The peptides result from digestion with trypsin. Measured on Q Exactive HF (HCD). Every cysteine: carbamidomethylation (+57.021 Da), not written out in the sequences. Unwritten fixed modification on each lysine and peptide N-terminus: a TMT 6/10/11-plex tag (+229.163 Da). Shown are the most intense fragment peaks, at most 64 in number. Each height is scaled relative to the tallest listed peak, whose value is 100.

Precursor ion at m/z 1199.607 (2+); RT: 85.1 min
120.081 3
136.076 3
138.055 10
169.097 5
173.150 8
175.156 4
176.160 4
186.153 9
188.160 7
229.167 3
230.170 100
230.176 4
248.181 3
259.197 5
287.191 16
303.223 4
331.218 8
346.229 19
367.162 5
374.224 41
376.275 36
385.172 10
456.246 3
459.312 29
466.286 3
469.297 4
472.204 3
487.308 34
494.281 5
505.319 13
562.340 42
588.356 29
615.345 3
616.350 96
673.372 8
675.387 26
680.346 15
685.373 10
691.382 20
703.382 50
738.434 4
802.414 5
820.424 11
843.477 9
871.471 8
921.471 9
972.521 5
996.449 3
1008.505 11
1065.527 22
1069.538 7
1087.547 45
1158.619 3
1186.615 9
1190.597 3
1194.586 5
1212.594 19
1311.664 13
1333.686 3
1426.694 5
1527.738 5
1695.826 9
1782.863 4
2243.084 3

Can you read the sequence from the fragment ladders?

Precursor (2+) at m/z 1199.607: neutral mass 2397.199 Da.

From the C-terminus, the y series, with water plus one proton (19.018) as its origin:
y1 376.275: +357.257 = K(+229.16)
y2 505.319: +129.044 = E
y3 562.340: +57.021 = G
y4 691.382: +129.042 = E
y5 820.424: +129.042 = E
y6 921.471: +101.047 = T
y7 1008.505: +87.034 = S
y8 1065.527: +57.022 = G
y9 1212.594: +147.067 = F
y10 1311.664: +99.070 = V
y11 1426.694: +115.030 = D
y12 1527.738: +101.044 = T
y14 1695.826: +168.088 = tentatively A + P, order unknown
y15 1782.863: +87.037 = S
Subtract the last y ion from the whole peptide (MH+): 615.34 = an unread stretch

b ladder as read from the N-terminus, with a proton (1.007) as the base:
b1 287.191: +286.184 = G with the terminal +229.16
b2 374.224: +87.033 = S
b3 487.308: +113.084 = L/I
b4 616.350: +129.042 = E
b5 703.382: +87.032 = S
b7 871.471: +168.089 = tentatively A + P, order unknown
b8 972.521: +101.050 = T
b9 1087.547: +115.026 = D
b10 1186.615: +99.068 = V
b11 1333.686: +147.071 = F

Sequence with mass gaps: GSLES<168.089>TDVFGSTEEGEK. Mass does not tell L from I, so L stands for either.

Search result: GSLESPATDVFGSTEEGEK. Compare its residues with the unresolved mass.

Gap 168.089 -> PA (168.090)
Whole peptide: calculated 2397.195 Da, measured 2397.199.

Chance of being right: 99%
Fragment annotation: 376.275 y1, 505.319 y2, 562.340 y3, 691.382 y4, 820.424 y5, 921.471 y6, 1008.505 y7, 1065.527 y8, 1212.594 y9, 1311.664 y10, 1426.694 y11, 1527.738 y12, 1695.826 y14, 1782.863 y15, 287.191 b1, 374.224 b2, 487.308 b3, 616.350 b4, 703.382 b5, 871.471 b7, 972.521 b8, 1087.547 b9, 1186.615 b10, 1333.686 b11, 673.372 y4-H2O, 802.414 y5-H2O, 1194.586 y9-H2O, 469.297 b3-H2O, 685.373 b5-H2O, 1069.538 b9-H2O, 259.197 a1, 346.229 a2, 459.312 a3, 588.356 a4, 675.387 a5, 843.477 a7, 1158.619 a10, 1190.597 precursor-H2O++, 169.097 internal PA, 385.172 internal ESPA, 120.081 imm(F), 230.170 cleaved tag